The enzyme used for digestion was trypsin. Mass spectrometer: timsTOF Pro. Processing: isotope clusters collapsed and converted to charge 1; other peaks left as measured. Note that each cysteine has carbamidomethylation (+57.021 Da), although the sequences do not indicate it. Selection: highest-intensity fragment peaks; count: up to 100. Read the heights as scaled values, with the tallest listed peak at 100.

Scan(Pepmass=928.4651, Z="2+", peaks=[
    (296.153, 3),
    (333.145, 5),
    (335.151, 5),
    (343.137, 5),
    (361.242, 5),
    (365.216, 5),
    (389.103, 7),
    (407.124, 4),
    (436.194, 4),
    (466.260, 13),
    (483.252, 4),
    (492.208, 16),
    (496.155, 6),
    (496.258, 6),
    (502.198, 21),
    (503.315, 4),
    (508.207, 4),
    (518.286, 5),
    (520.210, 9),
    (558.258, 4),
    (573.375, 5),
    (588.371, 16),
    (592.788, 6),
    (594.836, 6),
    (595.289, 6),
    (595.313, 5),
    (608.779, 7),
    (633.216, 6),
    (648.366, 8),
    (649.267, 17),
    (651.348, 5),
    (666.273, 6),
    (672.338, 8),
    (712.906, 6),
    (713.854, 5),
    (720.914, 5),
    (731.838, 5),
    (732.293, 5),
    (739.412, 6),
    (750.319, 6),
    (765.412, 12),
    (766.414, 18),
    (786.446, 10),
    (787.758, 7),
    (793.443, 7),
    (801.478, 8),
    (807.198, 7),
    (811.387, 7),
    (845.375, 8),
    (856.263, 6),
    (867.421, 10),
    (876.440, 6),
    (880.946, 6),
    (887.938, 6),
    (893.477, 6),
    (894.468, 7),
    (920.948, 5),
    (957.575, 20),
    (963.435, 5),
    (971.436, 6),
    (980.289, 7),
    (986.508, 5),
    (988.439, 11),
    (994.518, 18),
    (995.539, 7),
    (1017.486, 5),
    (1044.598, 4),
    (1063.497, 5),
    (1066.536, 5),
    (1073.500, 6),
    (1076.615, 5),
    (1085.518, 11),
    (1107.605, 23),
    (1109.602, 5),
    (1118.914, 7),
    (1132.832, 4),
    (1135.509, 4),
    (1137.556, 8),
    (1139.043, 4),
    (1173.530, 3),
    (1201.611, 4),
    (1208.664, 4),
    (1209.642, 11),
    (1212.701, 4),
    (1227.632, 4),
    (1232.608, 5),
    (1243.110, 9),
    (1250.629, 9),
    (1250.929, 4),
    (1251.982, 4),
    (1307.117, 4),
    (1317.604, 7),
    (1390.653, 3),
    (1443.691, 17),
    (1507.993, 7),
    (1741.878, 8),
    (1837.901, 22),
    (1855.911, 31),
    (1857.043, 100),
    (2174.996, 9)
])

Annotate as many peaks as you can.
* 365.216 = y3
* 407.124 = b4
* 466.260 = y4
* 502.198 = b5-18
* 520.210 = b5
* 595.313 = y5
* 732.293 = b7-17
* 765.412 = y7
* 845.375 = b8-17
* 876.440 = y8-17
* 893.477 = y8
* 963.435 = b9
* 994.518 = y9
* 1073.500 = b10-18
* 1107.605 = y10
* 1208.664 = y11
* 1390.653 = b13
* 1855.911 = precursor

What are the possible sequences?
DGM[Oxidation]SLQTLTQGLETFAK (very strong)

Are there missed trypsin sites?
No site was missed.